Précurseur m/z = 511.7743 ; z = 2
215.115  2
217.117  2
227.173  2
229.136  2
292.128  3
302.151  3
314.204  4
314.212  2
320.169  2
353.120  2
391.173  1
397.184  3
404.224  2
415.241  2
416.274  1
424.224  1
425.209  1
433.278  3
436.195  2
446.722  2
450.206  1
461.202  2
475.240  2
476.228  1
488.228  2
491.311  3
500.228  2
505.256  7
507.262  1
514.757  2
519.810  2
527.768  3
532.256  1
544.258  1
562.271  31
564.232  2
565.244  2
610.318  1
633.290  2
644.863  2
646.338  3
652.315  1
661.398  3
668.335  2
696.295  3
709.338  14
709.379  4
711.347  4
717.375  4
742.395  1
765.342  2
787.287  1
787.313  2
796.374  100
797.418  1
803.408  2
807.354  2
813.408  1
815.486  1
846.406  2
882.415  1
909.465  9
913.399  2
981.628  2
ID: ILSFGWSGR
P(correct): 0.99
Also possible: n/a
Calculated mass: 1021.5345 Da; Share of listed intensity explained: 65%; Specificity: one end was not made by the enzyme
Matched peaks: 215.115 y2-17, 227.173 b2, 292.128 SFG internal, 302.151 y3-17, 314.204 b3, 391.173 FGW internal, 446.722 y8-17^2, 488.228 y4-17, 505.256 y4, 544.258 y5-18, 562.271 y5, 709.338 y6, 796.374 y7, 909.465 y8

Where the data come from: The sample derives from Flavobacterium johnsoniae. Conditions of this sample: medium: CYE medium. enzyme=trypsin. These spectra were measured on timsTOF Pro.